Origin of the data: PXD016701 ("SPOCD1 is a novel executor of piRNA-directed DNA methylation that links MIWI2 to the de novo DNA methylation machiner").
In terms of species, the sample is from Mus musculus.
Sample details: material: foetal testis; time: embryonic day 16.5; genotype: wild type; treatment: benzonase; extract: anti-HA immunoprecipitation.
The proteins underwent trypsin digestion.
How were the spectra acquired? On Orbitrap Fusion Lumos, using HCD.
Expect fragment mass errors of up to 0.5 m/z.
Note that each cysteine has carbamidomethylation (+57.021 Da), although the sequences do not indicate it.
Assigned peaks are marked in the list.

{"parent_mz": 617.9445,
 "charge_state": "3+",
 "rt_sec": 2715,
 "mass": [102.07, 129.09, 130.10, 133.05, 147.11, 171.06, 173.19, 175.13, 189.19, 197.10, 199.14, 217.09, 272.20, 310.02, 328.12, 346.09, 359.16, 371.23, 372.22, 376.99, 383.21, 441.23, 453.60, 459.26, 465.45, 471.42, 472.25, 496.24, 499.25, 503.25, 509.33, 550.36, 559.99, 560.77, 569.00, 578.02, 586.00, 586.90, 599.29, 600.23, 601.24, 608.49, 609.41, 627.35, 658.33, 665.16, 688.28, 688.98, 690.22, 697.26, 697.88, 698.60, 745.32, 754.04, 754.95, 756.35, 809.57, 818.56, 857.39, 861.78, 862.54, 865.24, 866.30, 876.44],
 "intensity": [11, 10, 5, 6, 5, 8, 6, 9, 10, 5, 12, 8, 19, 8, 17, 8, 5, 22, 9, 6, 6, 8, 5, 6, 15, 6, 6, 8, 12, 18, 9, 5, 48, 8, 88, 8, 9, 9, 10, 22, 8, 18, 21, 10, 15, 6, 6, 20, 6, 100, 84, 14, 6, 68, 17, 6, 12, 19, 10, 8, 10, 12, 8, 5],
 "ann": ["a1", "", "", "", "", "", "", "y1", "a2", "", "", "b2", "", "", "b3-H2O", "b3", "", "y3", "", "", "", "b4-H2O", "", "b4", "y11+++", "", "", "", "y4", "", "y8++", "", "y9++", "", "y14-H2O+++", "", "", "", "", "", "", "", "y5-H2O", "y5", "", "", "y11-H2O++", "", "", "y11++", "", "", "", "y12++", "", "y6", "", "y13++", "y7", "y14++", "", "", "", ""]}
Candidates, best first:
#1 ESELCDTCTEKQPVR 99%
Precursor error: -1.2 ppm
Bonds covered: 12 of 14
Neutral mass: 1850.812 Da
Stretches of unproven order: C5-D6, P13-V14